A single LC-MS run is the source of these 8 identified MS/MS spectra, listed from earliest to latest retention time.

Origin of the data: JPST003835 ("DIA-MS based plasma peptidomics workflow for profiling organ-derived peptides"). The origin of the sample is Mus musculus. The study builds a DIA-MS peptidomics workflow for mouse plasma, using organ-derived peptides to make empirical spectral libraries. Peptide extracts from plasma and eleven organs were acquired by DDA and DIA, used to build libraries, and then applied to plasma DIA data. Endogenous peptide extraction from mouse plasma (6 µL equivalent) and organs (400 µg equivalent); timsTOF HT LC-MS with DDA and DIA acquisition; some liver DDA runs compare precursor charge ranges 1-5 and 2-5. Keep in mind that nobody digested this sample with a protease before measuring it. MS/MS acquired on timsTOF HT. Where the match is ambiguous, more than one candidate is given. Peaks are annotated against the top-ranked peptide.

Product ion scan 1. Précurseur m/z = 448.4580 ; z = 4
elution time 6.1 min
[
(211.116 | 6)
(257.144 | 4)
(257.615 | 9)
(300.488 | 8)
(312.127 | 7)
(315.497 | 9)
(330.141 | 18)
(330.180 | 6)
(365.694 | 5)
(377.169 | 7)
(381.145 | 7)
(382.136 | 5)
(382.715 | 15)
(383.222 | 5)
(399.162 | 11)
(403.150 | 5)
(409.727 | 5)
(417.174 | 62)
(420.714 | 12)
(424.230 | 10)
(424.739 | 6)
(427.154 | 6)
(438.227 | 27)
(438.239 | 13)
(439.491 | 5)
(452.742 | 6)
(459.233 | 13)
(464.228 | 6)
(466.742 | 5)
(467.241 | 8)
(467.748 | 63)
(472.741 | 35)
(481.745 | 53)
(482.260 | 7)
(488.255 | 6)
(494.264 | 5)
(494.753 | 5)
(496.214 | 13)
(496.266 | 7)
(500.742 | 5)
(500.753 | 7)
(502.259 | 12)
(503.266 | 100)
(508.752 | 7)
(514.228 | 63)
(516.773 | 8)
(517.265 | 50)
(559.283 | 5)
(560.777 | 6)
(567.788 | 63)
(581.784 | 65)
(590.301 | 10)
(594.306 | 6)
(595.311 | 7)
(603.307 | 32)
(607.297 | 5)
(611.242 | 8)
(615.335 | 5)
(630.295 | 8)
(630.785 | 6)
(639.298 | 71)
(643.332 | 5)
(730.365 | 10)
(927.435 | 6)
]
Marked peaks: b(11)^2 (639.298) | b(10)^2 (581.784) | y(5) (514.228) | y(4) (417.174) | b(8)^2 (481.745) | b(9)^2 (517.265) | b(8)-18^2 (472.741) | b(7)^2 (438.227) | y(3) (330.141) | y(5)-18 (496.214) | y(4)-18 (399.162) | b(6)-17 (730.365) | y(5)^2 (257.615) | y(6)-18 (611.242) | b(11)-18^2 (630.295) | b(9)-17^2 (508.752) | y(3)-18 (312.127) | b(4)-17 (496.266) | b(2)-17 (211.116) | b(11)-17^2 (630.785) | b(5)-17 (643.332) | b(4)^2 (257.144)
Call: ARERFSQSAEDPSSSH (prob. 0.99)
Molecular formula: C72H111N25O29

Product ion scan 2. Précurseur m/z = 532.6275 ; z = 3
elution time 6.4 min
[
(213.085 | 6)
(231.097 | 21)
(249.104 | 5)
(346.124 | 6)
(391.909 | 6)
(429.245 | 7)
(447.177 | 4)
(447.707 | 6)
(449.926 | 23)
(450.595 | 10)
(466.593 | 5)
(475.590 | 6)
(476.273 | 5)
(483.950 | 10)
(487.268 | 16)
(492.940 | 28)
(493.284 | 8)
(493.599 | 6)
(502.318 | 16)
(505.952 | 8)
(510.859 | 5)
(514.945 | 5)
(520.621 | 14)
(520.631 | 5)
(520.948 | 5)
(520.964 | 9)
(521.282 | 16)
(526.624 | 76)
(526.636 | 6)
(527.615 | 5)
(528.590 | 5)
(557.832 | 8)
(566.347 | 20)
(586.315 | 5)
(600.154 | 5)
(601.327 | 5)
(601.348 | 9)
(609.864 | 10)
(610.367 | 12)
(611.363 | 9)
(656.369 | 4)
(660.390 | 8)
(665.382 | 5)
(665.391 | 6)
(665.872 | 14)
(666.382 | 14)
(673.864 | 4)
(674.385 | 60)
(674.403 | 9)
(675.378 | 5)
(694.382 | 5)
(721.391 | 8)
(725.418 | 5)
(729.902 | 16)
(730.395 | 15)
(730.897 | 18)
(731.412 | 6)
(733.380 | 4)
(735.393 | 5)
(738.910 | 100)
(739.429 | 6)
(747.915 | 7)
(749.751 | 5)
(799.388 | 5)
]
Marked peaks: b(12)^2 (738.910) | precursor-18^3 (526.624) | b(11)^2 (674.385) | y(2)-18 (231.097) | b(9)^2 (566.347) | b(12)-17^2 13C (730.897) | b(8)^2 (502.318) | b(12)-18^2 (729.902) | b(12)-17^2 (730.395) | b(11)-17^2 (665.872) | b(10)^2 13C (610.367) | b(10)^2 (609.864) | b(10)-17^2 (601.348) | b(9)-17^2 (557.832) | internal SEE (346.124) | b(11)-18^2 (665.382)
Call: KKTKEKFLQSEET (prob. 0.90)
Molecular formula: C70H118N18O24

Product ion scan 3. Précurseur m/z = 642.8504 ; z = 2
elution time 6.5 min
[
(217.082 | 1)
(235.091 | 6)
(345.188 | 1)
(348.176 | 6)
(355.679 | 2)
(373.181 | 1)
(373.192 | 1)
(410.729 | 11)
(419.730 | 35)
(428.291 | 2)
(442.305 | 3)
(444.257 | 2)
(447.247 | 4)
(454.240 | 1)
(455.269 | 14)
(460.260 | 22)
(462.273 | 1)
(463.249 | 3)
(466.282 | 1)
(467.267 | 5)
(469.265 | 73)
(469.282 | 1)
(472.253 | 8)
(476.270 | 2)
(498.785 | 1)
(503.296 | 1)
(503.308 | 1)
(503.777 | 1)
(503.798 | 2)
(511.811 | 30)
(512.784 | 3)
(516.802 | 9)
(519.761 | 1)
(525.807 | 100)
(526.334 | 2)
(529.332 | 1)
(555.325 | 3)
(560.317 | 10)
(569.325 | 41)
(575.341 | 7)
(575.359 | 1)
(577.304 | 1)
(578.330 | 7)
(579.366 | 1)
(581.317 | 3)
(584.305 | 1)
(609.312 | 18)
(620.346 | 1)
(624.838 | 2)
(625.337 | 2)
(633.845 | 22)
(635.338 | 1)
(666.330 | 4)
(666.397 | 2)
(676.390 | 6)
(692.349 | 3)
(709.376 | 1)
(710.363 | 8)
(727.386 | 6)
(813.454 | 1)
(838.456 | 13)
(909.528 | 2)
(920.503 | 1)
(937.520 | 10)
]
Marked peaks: b(9)^2 (525.807) | b(8)^2 (469.265) | b(10)^2 (569.325) | b(7)^2 (419.730) | b(8)-18^2 (460.260) | precursor-18^2 (633.845) | b(5) (609.312) | b(7) (838.456) | b(7)-18^2 (410.729) | b(10)-18^2 (560.317) | b(8) (937.520) | b(9)-18^2 (516.802) | b(6) (710.363) | b(4) (472.253) | y(5) (575.341) | y(3) (348.176) | y(2) (235.091) | y(6) (676.390) | y(4) (447.247) | internal TKVI (442.305) | a(5) (581.317) | b(6)-18 (692.349) | a(4) (444.257) | b(6)^2 (355.679) | a(8) (909.528) | internal KVIS (428.291) | b(3) (373.181) | internal VHTK (466.282) | a(3) (345.188) | y(7) (813.454) | b(4)-18 (454.240) | y(2)-18 (217.082) | b(8)-17 (920.503)
Call: SREVHTKVISE (prob. 0.99)
Molecular formula: C54H93N17O19

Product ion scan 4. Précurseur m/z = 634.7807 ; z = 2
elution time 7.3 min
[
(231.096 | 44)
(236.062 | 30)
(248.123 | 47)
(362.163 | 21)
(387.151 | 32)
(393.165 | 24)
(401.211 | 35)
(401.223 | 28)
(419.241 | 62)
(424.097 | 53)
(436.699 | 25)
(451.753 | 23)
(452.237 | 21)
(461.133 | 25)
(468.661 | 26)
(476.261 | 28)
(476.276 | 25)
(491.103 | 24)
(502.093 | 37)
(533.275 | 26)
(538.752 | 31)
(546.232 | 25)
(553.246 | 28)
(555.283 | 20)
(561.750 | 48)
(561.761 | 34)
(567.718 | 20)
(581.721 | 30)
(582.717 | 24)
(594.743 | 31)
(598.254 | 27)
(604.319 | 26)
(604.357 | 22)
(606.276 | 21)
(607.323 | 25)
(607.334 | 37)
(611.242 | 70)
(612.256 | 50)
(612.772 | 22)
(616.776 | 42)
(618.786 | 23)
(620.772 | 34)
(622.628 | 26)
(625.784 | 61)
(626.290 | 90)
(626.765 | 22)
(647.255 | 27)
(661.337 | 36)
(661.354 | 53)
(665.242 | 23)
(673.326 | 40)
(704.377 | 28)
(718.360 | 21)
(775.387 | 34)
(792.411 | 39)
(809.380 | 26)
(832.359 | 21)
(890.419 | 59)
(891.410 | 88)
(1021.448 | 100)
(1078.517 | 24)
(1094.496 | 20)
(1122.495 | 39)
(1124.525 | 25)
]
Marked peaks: b(10) (1021.448) | precursor-18^2 13C (626.290) | b(3) (419.241) | precursor-18^2 (625.784) | b(9) (890.419) | b(11)^2 (561.750) | y(2) (248.123) | y(2)-17 (231.096) | b(11) (1122.495) | b(6) (661.337) | b(8) (775.387) | b(3)-18 (401.223) | b(4) (476.261) | b(11)-17^2 (553.246) | b(5) (604.319) | b(9)-18^2 (436.699) | b(7) (718.360) | a(11) (1094.496)
Call: RVYGQGGGDMTQ (prob. 0.90)
Molecular formula: C51H81N17O19S

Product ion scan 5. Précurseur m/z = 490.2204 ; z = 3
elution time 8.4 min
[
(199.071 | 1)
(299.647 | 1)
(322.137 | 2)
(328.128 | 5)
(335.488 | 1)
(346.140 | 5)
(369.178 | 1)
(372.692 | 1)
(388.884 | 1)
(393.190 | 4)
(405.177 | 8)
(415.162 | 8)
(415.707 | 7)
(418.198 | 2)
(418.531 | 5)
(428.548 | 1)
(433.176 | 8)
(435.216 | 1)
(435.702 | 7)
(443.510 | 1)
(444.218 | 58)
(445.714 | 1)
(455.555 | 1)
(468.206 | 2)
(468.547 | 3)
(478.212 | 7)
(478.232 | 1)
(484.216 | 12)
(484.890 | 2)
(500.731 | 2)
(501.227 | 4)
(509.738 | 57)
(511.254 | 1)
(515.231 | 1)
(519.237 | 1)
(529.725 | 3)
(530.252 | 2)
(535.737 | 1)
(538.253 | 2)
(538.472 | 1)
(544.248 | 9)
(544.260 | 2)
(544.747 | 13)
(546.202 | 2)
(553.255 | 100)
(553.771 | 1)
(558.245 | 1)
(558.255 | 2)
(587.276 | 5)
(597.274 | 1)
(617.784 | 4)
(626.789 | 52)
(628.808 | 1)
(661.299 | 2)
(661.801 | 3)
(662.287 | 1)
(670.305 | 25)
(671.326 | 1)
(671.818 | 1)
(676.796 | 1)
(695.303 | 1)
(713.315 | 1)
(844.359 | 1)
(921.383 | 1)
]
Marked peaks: y(10)^2 (553.255) | y(8)^2 (444.218) | y(9)^2 (509.738) | y(11)^2 (626.789) | y(12)^2 (670.305) | y(10)-17^2 (544.747) | precursor-18^3 (484.216) | y(10)-18^2 (544.248) | b(4)-18 (433.176) | y(8)-17^2 (435.702) | y(7)^2 (415.707) | b(3)-18 (346.140) | y(5) (587.276) | y(9)-17^2 (501.227) | y(11)-18^2 (617.784) | y(3) (393.190) | b(10)-18^2 (529.725) | y(12)-18^2 13C (661.801) | y(12)-18^2 (661.299) | y(11)^3 (418.198) | y(9)-18^2 (500.731) | y(4) (530.252) | b(2)-18 (199.071) | y(8)-18^2 (435.216) | b(9)-18 (921.383)
Call: ESFSMGSRGHMSR (prob. 0.99)
Molecular formula: C58H93N21O20S2

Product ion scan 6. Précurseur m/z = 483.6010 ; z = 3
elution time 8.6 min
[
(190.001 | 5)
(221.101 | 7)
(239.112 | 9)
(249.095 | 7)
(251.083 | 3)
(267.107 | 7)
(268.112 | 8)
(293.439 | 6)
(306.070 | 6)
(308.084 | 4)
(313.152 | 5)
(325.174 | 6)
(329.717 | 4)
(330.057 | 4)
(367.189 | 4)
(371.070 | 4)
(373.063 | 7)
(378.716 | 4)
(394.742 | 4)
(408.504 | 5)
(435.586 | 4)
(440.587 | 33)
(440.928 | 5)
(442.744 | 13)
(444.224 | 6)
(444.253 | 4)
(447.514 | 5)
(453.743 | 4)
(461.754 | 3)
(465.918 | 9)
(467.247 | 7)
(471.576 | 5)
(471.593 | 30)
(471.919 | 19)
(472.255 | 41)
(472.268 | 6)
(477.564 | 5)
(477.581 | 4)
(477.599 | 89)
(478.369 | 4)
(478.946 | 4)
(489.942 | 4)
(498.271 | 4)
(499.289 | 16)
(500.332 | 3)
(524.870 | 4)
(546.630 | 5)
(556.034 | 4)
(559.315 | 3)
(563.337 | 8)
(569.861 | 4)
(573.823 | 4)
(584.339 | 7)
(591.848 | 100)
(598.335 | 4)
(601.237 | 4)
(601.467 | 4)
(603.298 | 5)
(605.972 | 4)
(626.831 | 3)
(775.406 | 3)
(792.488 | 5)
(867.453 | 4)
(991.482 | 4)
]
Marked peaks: y(10)^2 (591.848) | precursor-18^3 (477.599) | y(11)^3 (440.587) | y(8)^2 (499.289) | y(7)^2 (442.744) | a(2) (239.112) | y(9)^2 (563.337) | b(2) (267.107) | b(2)-18 (249.095) | y(6)^2 (378.716) | y(7)-17 (867.453)
Call: EHGKLQAWAPRR (prob. 0.90)
Molecular formula: C64H101N23O16

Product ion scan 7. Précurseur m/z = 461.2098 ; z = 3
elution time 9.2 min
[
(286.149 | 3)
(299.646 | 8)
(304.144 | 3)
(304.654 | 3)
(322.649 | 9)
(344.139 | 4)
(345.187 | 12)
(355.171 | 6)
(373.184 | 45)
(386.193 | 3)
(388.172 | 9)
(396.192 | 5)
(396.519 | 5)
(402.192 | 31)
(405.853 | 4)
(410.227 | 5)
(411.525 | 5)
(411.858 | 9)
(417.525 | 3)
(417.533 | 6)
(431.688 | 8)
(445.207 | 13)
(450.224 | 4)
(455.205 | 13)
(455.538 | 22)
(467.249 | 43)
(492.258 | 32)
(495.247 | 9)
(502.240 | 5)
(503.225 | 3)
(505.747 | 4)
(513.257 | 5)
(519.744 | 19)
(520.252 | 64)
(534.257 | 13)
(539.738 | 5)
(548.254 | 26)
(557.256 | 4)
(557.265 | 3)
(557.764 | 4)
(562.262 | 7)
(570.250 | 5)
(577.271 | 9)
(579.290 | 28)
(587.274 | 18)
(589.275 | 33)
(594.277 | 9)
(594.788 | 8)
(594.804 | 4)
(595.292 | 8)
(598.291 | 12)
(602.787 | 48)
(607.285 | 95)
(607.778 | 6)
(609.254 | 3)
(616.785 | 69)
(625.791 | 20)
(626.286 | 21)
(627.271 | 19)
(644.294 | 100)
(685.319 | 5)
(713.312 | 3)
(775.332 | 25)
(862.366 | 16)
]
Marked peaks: y(6) (644.294) | b(5) (607.285) | b(11)^2 (616.785) | b(4) (520.252) | b(3) (373.184) | b(5)-18 (589.275) | a(4) (492.258) | a(5) (579.290) | b(10)^2 (548.254) | y(7) (775.332) | precursor-17^3 (455.538) | y(6)-18 (626.286) | y(6)-17 (627.271) | b(9)^2 (519.744) | y(5) (587.274) | y(8) (862.366) | precursor-18^3 (455.205) | a(3) (345.187) | y(7)^2 (388.172) | y(6)^2 (322.649) | y(8)^2 (431.688) | b(3)-18 (355.171) | b(11)-18^2 (607.778) | y(5)-17 (570.250) | b(10)-17^2 (539.738) | b(4)-18 (502.240) | y(3) (344.139) | b(4)-17 (503.225) | b(5)^2 (304.144) | b(2) (286.149)
Call: RESFSMGSRGHM (prob. 0.99)
Molecular formula: C55H88N20O18S2

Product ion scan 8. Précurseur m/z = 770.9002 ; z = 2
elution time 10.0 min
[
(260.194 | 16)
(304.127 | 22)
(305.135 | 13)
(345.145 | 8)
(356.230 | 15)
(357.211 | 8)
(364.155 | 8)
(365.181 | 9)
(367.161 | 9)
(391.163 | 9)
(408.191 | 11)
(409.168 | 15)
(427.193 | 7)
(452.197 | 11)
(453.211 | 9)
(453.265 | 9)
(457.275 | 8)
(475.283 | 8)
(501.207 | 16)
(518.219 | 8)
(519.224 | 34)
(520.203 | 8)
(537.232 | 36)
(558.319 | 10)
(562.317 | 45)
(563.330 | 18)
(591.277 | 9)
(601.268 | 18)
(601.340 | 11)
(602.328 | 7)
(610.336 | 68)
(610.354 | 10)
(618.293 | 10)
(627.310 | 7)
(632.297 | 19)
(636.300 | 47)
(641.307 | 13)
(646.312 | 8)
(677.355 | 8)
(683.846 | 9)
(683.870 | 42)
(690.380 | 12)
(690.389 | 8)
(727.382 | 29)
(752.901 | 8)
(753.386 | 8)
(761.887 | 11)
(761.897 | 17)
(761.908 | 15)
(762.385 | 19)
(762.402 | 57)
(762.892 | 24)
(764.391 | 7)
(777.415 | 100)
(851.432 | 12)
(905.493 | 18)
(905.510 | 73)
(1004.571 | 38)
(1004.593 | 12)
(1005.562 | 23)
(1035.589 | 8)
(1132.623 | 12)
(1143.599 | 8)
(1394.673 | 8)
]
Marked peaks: y(7) (777.415) | y(8) (905.510) | y(11)^2 (610.336) | b(6) (636.300) | y(5) (562.317) | y(12)^2 (683.870) | y(9) (1004.571) | b(5) (537.232) | b(5)-18 (519.224) | y(13)^2 (727.382) | precursor-17^2 13C (762.892) | b(3)-18 (304.127) | precursor-17^2 (762.385) | b(12)-18^2 (632.297) | precursor-18^2 (761.897) | y(2) (260.194) | b(4) (409.168) | internal QVK (356.230) | b(12)^2 (641.307) | y(10) (1132.623) | y(6) (690.380) | b(8) (851.432) | y(11)-18^2 (601.340) | b(6)-18 (618.293) | b(4)-18 (391.163) | y(8)^2 (453.265) | y(4)-18 (457.275) | b(5)-17 (520.203) | y(4) (475.283) | b(13) (1394.673) | b(7) (764.391)
Call: SSFSQVKSQSSQLK (prob. 0.99)
Molecular formula: C65H109N19O24